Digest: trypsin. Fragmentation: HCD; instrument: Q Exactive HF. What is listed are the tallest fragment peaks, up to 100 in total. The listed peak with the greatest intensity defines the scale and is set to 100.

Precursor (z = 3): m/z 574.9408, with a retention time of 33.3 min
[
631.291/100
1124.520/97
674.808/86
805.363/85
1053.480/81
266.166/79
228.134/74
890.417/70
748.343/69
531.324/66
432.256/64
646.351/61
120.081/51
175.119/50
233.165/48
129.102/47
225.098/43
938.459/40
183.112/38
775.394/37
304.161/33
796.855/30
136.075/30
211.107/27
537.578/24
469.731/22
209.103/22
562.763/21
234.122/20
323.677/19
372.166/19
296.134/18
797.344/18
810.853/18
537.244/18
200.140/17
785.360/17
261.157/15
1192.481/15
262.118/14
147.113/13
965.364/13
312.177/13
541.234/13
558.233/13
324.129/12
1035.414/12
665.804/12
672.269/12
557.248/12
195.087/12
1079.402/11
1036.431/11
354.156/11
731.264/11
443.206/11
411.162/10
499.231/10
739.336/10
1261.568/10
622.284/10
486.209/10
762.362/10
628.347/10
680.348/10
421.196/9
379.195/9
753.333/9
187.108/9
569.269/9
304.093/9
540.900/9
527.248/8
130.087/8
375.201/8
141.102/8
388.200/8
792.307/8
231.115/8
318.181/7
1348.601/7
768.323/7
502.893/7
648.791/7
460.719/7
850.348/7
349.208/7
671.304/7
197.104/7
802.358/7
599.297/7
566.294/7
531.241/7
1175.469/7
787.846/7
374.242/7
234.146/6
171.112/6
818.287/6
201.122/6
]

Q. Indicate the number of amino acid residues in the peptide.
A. It has 14 residues.

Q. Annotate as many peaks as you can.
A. 175.119 -> y1 +R; 304.161 -> y2 +E; 432.256 -> y3 +K; 531.324 -> y4 +V; 266.166 -> y4^2; 646.351 -> y5 +D; 323.677 -> y5^2; 775.394 -> y6 +E; 388.200 -> y6^2; 938.459 -> y7 +Y; 469.731 -> y7^2; 1053.480 -> y8 +D; 527.248 -> y8^2; 1124.520 -> y9 +A; 562.763 -> y9^2; 1261.568 -> y10 +H; 631.291 -> y10^2; 1348.601 -> y11 +S; 674.808 -> y11^2; 748.343 -> y12^2 +F; 499.231 -> y12^3; 805.363 -> y13^2 +N; 537.244 -> y13^3; 228.134 -> b2 +IN; 375.201 -> b3 +F; 599.297 -> b5 +SH; 785.360 -> b7 +AD; 1192.481 -> b10 +YED; 628.347 -> y5-18; 379.195 -> y6-18^2; 622.284 -> y10-18^2; 665.804 -> y11-18^2; 739.336 -> y12-18^2; 796.855 -> y13-17^2; 211.107 -> b2-17; 768.323 -> b7-17; 1175.469 -> b10-17; 200.140 -> a2; 569.269 -> precursor-17^3; 197.104 -> internal SH-28; 209.103 -> internal HA; 225.098 -> internal SH; 234.122 -> internal NF-28; 262.118 -> internal NF; 296.134 -> internal SHA; 324.129 -> internal HAD; 354.156 -> internal FSH-18; 372.166 -> internal FSH; 411.162 -> internal SHAD; 443.206 -> internal FSHA; 486.209 -> internal NFSH; 120.081 -> imm. F; 136.075 -> imm. Y; 537.578 -> y13^3 isotope

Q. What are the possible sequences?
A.
  INFSHADYEDVKER, firm